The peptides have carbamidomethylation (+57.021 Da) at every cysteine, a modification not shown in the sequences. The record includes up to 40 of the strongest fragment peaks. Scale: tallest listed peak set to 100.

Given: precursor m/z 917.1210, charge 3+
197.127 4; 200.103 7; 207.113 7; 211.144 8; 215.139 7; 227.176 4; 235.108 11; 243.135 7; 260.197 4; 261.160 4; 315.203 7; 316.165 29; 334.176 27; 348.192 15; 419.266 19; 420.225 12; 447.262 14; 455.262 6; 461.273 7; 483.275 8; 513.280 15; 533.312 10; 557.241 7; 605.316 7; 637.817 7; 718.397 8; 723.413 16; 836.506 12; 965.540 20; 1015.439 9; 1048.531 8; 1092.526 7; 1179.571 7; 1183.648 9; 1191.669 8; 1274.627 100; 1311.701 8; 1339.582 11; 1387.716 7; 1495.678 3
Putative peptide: RIQDPLIEFAQVCSSDEDILCLK 99%
Elemental formula: C118H193N31O40S2
Monoisotopic mass: 2748.3463 Da
Cleavages seen: 12 of 22
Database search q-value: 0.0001
Residues the ladder does not order: R1-D4, P5-L6, F9-A10, S15-I19, L22-K23
Identified fragments: {"y2": 260.197, "y3": 420.225, "y4": 533.312, "y9": 1092.526, "y10": 1179.571, "y11": 1339.582, "b4": 513.280, "b6": 723.413, "b7": 836.506, "b8": 965.540, "b8 2+": 483.275, "b10": 1183.648, "b11": 1311.701}

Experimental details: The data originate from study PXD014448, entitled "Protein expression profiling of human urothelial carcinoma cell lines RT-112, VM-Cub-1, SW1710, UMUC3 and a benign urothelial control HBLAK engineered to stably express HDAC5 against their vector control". The analysed material came from Homo sapiens. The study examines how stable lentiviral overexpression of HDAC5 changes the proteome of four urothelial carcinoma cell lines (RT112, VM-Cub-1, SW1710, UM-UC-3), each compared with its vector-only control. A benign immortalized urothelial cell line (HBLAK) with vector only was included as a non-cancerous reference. Cells lysed in urea/thiourea/CHAPS buffer, proteins stacked in acrylamide gel, in-gel trypsin digestion; label-free LC-MS on Ultimate 3000 RSLC with 2 h gradient and Q Exactive Plus, data-dependent top10; MaxQuant LFQ. Sample details: strain: RT-112; material: cultured cells; genotype: empty vector control; health: urothelial carcinoma; medium: DMEM GlutaMAX with 10% fetal calf serum. The proteins were cleaved with trypsin. Ions fragmented via HCD.